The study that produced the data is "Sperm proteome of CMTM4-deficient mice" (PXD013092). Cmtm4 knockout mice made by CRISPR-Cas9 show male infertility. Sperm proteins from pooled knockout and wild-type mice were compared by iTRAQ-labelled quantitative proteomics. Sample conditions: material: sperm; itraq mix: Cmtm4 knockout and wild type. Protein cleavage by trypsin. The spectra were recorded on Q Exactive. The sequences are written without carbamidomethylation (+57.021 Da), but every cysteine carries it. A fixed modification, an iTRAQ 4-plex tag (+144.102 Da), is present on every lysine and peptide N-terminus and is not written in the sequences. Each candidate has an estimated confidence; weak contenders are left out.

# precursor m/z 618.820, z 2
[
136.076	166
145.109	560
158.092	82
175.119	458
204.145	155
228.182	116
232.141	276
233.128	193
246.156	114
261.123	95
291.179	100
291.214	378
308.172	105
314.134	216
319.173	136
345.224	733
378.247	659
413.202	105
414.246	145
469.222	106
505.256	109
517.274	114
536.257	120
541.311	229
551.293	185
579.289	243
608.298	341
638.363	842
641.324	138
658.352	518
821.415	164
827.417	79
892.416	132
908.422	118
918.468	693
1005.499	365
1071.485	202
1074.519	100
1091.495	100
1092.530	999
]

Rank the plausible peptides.
SSPYPTDVAR
Match confidence: very strong
Competing matches: none

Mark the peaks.
136.076 Y immonium
145.109 intact tag
158.092 y(1)-NH3
175.119 y(1)
204.145 a(1)
232.141 b(1)
233.128 PY-CO internal
246.156 y(2)
261.123 PY internal
291.179 a(2)
314.134 PTD internal
319.173 b(2)
345.224 y(3)
413.202 PTDV internal
551.293 a(4)
579.289 b(4)
641.324 y(6)-NH3
658.352 y(6)
821.415 y(7)
892.416 b(7)
918.468 y(8)
1005.499 y(9)

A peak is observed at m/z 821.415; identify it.
The ion y(7) accounts for m/z 821.415: the last 7 residues (YPTDVAR), charge 1+.

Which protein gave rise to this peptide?
2-oxoglutarate dehydrogenase complex component E1 (Ogdh, Q60597), residues 457 to 466; it is shared, with other genes numbering 1.